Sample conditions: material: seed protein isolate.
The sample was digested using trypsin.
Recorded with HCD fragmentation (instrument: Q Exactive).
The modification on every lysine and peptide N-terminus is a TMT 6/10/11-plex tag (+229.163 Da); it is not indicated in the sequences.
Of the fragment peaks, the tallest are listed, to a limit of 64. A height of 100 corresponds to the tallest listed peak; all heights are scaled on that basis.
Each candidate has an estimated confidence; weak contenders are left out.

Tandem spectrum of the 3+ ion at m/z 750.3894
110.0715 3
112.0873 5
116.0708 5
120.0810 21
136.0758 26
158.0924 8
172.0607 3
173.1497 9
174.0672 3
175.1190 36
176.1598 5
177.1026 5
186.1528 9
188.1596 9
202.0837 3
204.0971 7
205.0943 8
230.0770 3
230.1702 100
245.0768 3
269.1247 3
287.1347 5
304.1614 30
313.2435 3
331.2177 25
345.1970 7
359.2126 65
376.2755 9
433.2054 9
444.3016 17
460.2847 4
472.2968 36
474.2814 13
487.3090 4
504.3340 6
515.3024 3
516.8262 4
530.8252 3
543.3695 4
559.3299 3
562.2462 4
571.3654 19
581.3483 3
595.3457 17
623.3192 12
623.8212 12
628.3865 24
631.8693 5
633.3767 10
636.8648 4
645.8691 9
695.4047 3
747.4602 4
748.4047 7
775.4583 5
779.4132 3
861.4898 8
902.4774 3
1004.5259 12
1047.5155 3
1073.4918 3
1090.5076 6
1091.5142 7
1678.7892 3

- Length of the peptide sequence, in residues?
  A total of 14 residues.

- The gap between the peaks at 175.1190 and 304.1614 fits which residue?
  The peaks are 129.0424 apart, matching glutamate (E) with residue mass 129.0426.

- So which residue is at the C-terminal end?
  The residue is arginine (R).

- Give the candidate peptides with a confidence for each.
  EIVGFNDYYKEEER
Confidence in the match: 0.99

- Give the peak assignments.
  175.1190 y1+, 304.1614 y2+, 433.2054 y3+, 562.2462 y4+, 623.3192 y7++, 1678.7892 y11+, 359.2126 b1+, 472.2968 b2+, 571.3654 b3+, 628.3865 b4+, 775.4583 b5+, 1004.5259 b7+, 158.0924 y1-NH3+, 287.1347 y2-NH3+, 902.4774 y5-NH3+, 331.2177 a1+, 444.3016 a2+, 543.3695 a3+, 747.4602 a5+, 202.0837 internal ND-CO, 230.0770 internal ND, 487.3090 internal KE, 779.4132 internal YKEE, 112.0873 imm(R-NH3), 120.0810 imm(F), 136.0758 imm(Y), 230.1702 tag ion, 623.8212 y7++ iso1

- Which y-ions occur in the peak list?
  y1, y2, y3, y4, y7 and y11.

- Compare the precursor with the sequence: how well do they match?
  Referenced to the computed m/z of 750.3879, the error is +2.0 ppm.

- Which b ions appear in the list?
  b1, b2, b3, b4, b5 and b7.